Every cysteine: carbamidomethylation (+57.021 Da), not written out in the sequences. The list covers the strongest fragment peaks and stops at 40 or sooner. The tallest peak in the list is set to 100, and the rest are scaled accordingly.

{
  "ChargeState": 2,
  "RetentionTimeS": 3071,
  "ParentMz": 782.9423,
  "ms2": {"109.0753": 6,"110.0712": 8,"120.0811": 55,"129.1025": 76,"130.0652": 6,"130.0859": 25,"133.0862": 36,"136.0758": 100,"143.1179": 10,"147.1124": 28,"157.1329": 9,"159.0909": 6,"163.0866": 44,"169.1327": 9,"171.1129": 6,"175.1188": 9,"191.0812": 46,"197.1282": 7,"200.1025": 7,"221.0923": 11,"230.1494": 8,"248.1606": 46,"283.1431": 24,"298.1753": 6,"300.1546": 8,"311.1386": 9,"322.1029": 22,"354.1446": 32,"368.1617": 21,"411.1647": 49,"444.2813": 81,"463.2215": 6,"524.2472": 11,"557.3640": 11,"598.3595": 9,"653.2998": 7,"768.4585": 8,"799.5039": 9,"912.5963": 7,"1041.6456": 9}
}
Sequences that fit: {"(carb)-FYGLEINKLPVTK": "confident, 99%"}
Modified residues: carbamylation on the N-terminus | Precursor error: +2.5 ppm | Bond coverage: 10 of 12 | From protein: Macrophage metalloelastase (MMP12, P39900) | Taxon: Homo sapiens | Order not fixed by the main ion series: N7-K8, P10-V11
Fragment annotation: {"136.0758": "immonium Y", "444.2813": "y4", "129.1025": "y1-18", "120.0811": "immonium F", "411.1647": "b3", "248.1606": "y2", "191.0812": "b1", "163.0866": "a1", "354.1446": "b2", "147.1124": "y1", "130.0859": "y1-17", "524.2472": "b4", "221.0923": "YG internal", "557.3640": "y5", "143.1179": "GL-28 internal", "799.5039": "y7", "169.1327": "PV-28 internal", "230.1494": "y2-18", "300.1546": "GLE internal", "912.5963": "y8", "197.1282": "PV internal", "653.2998": "b5", "463.2215": "YGLE internal", "171.1129": "GL internal", "298.1753": "PVT internal"}

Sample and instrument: The sample derives from Homo sapiens. Conditions of this sample: material: lung tissue; clinical group: lung squamous cell carcinoma tumor; method: label-free LC-MS/MS, Q Exactive, basic reversed-phase fractionation; fraction: bRPLC fraction 11. Digest: trypsin. The peptide ions were fragmented by HCD.